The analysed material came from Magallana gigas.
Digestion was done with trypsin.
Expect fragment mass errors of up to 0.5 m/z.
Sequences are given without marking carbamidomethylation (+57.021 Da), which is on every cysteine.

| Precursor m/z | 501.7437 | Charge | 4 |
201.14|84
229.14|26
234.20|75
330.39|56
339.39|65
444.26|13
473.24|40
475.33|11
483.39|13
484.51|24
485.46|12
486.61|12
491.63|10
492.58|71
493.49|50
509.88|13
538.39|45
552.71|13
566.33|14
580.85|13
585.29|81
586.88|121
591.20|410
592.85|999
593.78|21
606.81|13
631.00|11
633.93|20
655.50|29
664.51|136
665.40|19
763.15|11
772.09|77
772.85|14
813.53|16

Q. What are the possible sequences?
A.
1. DLYDHTKLPEDEKADSK	99%

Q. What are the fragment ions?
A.
  201.14 a2+
  229.14 b2+
  234.20 y2+
  339.39 y6++
  538.39 y14+++
  585.29 b15-H2O+++ or b15-NH3+++
  586.88 y15-H2O+++
  591.20 b15+++
  592.85 y15+++
  655.50 b11-H2O++
  664.51 b11++

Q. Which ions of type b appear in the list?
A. b2, b11 and b15.

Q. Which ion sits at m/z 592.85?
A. What appears at m/z 592.85 is y15+++, namely the last 15 residues (YDHTKLPEDEKADSK), charge 3+.

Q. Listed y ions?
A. y2, y6, y14 and y15.

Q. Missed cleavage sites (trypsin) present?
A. After K7 and K13; 2 in total.